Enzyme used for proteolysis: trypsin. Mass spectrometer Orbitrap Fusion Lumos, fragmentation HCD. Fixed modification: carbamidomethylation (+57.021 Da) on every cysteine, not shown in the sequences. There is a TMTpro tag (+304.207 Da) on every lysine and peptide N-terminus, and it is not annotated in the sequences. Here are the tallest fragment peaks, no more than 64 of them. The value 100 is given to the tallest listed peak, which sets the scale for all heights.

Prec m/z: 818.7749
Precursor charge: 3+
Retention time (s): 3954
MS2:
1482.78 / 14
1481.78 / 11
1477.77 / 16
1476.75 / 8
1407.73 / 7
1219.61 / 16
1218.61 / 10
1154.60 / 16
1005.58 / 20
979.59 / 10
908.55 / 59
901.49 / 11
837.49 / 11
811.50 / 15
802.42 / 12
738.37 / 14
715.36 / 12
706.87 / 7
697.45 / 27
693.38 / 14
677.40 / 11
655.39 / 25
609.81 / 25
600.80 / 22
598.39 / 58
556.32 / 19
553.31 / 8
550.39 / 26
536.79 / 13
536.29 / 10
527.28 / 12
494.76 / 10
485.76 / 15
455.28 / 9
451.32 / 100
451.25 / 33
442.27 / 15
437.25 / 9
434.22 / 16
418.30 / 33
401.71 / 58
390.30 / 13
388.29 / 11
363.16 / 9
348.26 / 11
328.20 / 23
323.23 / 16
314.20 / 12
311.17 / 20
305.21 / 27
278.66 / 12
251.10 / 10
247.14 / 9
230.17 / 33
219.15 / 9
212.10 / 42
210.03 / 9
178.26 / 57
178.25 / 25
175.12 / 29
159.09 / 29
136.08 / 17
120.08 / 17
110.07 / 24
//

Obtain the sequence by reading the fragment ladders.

Since the precursor at m/z 818.7749 has charge 3+, its neutral mass is 2453.303 Da.

y series, C-terminal residue first, counted from water plus a proton (19.018):
y1 451.32: +432.30 = K(+304.21)
y2 598.39: +147.07 = F
y3 697.45: +99.06 = V
y4 811.50: +114.05 = N
y5 908.55: +97.05 = P
y6 979.59: +71.04 = A
Subtracting the last y ion from MH+: 1474.72 = a gap, left open

b ions, from the N-terminus, starting at a proton (1.007):
b1 442.27: +441.26 = H with the terminal +304.21
b2 556.32: +114.05 = N
b3 655.39: +99.07 = V
b4 802.42: +147.03 = M(+15.99)
b5 901.49: +99.07 = V
b 1218.61: +317.12 = a gap that fits M + W (order open)

Given the precursor mass, the b ion at 1218.61 and the y ion at 979.59 break bonds that are 257.12 apart: a gap that fits A + W, or E + Q (order open)

Sequence with mass gaps: HNVM[Oxidation]V<317.12><257.12>APNVFK.

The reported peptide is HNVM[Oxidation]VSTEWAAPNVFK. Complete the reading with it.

STE accounts for the 317.12 gap (calc. 317.122).
WA accounts for the 257.12 gap (calc. 257.116).
Peptide mass: 2453.302 Da (calculated).

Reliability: high
Annotation: y1+ (451.32), y5+ (908.55), b4++ (401.71), y2+ (598.39), internal-PN (212.10), b5++ (451.25), W immonium (159.09), y3+ (697.45), intact tag (305.21), b3+ (655.39), b8++ (609.81), H immonium (110.07), b3++ (328.20), b8-H2O++ (600.80), internal-PNV (311.17), b2+ (556.32), F immonium (120.08), b6-H2O++ (485.76), y4+ (811.50), b1+ (442.27), b10++ (738.37), b11-CH4SO+ (1482.78), b7-H2O++ M+1 (536.79), b2++ (278.66), b4+ (802.42), b5+ (901.49), b5-CH4SO+ (837.49), y6+ (979.59), b8+ (1218.61), b7-H2O++ (536.29), b6++ (494.76), internal-VF-CO (219.15), internal-VF (247.14)